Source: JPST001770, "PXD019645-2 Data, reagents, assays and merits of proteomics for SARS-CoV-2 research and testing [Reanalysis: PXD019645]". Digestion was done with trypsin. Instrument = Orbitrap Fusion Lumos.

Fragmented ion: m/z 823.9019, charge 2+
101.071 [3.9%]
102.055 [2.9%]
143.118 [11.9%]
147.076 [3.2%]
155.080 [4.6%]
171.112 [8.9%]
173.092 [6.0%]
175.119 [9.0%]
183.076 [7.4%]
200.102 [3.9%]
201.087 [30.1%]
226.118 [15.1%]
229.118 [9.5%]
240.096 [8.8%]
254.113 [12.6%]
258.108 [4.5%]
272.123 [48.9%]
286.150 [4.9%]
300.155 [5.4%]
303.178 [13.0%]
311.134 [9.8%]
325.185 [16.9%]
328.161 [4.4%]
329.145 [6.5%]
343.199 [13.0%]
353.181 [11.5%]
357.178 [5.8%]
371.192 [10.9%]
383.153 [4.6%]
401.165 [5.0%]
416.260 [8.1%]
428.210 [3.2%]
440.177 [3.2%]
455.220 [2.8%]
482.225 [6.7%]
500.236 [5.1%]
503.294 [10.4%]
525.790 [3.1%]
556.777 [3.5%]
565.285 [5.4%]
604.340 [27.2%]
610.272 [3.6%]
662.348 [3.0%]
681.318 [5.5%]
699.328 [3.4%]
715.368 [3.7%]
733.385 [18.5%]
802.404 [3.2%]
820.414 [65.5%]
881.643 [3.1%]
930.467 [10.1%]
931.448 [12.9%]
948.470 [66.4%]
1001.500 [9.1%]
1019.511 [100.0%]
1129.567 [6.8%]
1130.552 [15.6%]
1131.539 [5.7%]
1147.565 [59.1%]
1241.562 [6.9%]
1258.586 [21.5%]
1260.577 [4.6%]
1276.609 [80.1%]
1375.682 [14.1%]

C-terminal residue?
Arginine, i.e. R.

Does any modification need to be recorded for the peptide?
No, none.

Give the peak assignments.
y10 1019.51; y12 1276.61; y9 948.47; y8 820.41; y11 1147.57; b3 272.12; b2 201.09; y6 604.34; y12-H2O 1258.59; y7 733.39; y11-NH3 1130.55; y13 1375.68; y3 303.18; a4 343.20; y9-NH3 931.45; b3-H2O 254.11; int. AV-CO 143.12; b4-H2O 353.18; b4 371.19; y5 503.29; y9-H2O 930.47; int. EQA-H2O 311.13; int. VE 229.12; y10-H2O 1001.50; y1 175.12; int. AV 171.11; int. EQ-H2O 240.10; y4 416.26; b2-H2O 183.08; y11-H2O 1129.57; b5-H2O 482.23; int. EQA 329.15; a2 173.09; int. VEQ 357.18; b7-H2O 681.32; int. AVE 300.16; y11-H2O++ 565.29; b5 500.24; y3-NH3 286.15; int. EQ 258.11; int. QAQ 328.16; immonium Q 101.07; int. QA 200.10; y7-H2O 715.37; b7 699.33; int. AVEQ 428.21; y8-H2O 802.40; a1 102.06

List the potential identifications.
EAAVEQAQSETSLGAR
Match confidence: very high

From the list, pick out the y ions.
y1, y3, y4, y5, y6, y7, y8, y9, y10, y11, y12 and y13.

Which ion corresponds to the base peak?
The annotation at m/z 1019.511 is y10, which stands for the last 10 residues (AQSETSLGAR), charge 1+.